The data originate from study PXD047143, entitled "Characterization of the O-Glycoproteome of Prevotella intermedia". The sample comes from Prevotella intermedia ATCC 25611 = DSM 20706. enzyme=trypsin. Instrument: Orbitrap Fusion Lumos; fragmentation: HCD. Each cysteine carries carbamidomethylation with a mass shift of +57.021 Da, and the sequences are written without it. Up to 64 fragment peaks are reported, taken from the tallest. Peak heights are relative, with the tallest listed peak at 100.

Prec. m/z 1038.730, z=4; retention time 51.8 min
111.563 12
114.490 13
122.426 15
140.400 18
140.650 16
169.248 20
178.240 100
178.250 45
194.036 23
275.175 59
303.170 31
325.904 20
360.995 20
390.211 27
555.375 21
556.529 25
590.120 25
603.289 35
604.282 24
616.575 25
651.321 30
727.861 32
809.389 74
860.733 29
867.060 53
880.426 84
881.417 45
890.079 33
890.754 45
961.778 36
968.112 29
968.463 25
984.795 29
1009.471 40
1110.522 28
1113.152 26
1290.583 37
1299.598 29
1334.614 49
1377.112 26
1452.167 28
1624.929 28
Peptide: [Delta:H(2)C(2)]-IYIANHGGDHTIYPDCRPDFIDAMTAATEAGTFNNTR
Reliability: 0.35
Runners-up: something unlisted (0.65)
Fragment ions: 275.175 [a2+], 303.170 [b2+], 390.211 [y3+], 603.289 [b11++], 651.321 [y5+], 809.389 [y7+], 880.426 [y8+], 890.079 [b23+++], 1009.471 [y9+], 1110.522 [y10+], 1290.583 [b22-NH3++], 1334.614 [b23++]